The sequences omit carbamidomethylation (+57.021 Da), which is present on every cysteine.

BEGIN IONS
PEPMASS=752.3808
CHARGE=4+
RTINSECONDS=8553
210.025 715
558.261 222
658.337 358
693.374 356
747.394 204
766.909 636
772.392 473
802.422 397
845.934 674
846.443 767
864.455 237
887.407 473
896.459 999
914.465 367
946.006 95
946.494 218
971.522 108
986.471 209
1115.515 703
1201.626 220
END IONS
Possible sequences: {"AEQEKSVDVEVTSAFALNQEQQDKLAK at M+1": "90%"}
Modifications: none
Molecular formula: C128H209N35O48
Matched intensity: 74%
Backbone bonds with an ion: 10 of 26
Measured neutral mass: 3005.494 Da (M+1 peak)
Order taken from the database: A1-V7, A16-L17, N18-K27
Labelled peaks:
mz,ion
558.261,b10^2
693.374,y12^2
766.909,y13^2
772.392,b7
802.422,y14^2
845.934,y15^2
846.443,y15^2 M+1
887.407,b8
896.459,y16^2
946.006,y17^2
986.471,b9
1115.515,b10
1201.626,y10

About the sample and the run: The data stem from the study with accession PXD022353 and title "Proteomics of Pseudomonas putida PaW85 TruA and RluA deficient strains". This sample is of Pseudomonas putida KT2440 origin. The enzyme used for digestion was trypsin. Measurements were performed with LTQ Orbitrap XL as the instrument.